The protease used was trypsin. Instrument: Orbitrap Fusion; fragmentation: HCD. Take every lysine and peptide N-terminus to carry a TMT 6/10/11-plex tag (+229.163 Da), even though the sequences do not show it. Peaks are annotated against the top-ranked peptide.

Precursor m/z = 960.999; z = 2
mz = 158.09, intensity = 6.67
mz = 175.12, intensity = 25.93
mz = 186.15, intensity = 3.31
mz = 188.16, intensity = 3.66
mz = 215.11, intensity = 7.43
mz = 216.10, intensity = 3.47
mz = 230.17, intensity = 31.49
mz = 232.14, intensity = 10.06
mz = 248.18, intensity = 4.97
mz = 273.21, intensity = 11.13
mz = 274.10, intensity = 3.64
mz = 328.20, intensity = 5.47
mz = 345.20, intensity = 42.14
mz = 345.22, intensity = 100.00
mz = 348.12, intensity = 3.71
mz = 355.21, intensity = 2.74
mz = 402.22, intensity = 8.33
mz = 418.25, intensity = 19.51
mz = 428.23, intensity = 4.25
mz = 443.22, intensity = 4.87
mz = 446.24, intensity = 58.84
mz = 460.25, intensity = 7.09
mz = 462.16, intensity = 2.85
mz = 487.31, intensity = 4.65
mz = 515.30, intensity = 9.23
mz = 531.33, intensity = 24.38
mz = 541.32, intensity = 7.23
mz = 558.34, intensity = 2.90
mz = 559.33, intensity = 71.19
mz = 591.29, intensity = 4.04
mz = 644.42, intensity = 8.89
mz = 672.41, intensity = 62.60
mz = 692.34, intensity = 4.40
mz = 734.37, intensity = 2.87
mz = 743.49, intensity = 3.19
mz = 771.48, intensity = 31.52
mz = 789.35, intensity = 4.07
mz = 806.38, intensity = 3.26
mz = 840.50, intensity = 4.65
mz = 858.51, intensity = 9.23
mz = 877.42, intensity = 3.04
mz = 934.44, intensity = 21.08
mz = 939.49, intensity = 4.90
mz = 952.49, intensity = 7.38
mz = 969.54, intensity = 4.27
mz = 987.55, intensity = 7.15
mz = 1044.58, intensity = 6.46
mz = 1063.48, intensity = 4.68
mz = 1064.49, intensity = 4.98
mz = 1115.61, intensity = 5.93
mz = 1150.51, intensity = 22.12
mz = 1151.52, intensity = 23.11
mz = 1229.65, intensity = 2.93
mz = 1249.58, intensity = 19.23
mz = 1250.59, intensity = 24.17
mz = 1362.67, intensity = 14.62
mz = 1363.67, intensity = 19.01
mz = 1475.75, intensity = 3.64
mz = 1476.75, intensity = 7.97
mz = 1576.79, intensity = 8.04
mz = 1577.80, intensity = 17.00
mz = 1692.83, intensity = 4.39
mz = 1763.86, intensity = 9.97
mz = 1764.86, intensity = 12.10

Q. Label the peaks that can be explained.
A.
- 158.09: y1-NH3
- 175.12: y1
- 215.11: y2-NH3
- 216.10: internal-NT
- 230.17: whole tag
- 232.14: y2
- 274.10: internal-SEG
- 328.20: y3-NH3
- 345.20: b1
- 345.22: y3
- 348.12: internal-TMD
- 418.25: a2
- 428.23: b2-H2O
- 443.22: y4-NH3
- 446.24: b2
- 460.25: y4
- 462.16: internal-NTMD
- 531.33: a3
- 541.32: b3-H2O
- 559.33: b3
- 591.29: y5
- 644.42: a4
- 672.41: b4
- 692.34: y6
- 743.49: a5
- 771.48: b5
- 789.35: y7-NH3
- 806.38: y7
- 840.50: b6-H2O
- 858.51: b6
- 877.42: y8
- 934.44: y9
- 952.49: precursor-NH3²⁺
- 969.54: b7-H2O
- 987.55: b7
- 1044.58: b8
- 1063.48: y10
- 1064.49: y10 isotope
- 1115.61: b9
- 1150.51: y11
- 1151.52: y11 isotope
- 1229.65: b10
- 1249.58: y12
- 1250.59: y12 isotope
- 1362.67: y13
- 1363.67: y13 isotope
- 1475.75: y14

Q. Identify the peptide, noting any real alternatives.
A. DTIIVSEGANTMDIGR 0.99

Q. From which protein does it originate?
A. 2-hydroxyacyl-CoA lyase (Hacl, Q7K3B7), residues 381 to 396.